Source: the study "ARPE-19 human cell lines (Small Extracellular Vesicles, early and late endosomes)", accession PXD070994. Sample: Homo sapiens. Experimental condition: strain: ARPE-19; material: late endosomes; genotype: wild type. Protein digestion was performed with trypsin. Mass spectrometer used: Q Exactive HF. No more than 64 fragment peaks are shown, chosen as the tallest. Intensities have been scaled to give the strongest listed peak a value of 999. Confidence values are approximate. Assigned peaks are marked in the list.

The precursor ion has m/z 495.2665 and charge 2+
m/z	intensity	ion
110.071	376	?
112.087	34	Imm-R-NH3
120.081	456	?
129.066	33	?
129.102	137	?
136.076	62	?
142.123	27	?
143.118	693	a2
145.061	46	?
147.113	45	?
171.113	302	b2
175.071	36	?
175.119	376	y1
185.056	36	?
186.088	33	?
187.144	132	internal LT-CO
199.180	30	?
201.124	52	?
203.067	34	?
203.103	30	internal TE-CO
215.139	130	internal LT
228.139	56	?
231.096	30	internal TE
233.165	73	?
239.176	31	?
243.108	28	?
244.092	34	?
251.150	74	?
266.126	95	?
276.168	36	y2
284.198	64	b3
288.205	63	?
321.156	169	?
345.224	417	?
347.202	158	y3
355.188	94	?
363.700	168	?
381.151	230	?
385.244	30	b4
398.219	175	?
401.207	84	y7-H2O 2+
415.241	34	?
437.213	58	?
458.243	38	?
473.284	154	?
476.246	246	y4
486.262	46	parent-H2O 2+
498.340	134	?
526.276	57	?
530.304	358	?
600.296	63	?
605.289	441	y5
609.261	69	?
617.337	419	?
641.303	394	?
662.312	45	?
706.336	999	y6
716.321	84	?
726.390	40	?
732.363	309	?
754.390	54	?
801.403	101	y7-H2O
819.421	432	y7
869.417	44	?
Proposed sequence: GLLTEEATR
P(correct): 99%
Modifications: none
Elemental formula: C41H72N12O16
Cleavages seen: 7 of 8
Observed mass: 988.518 Da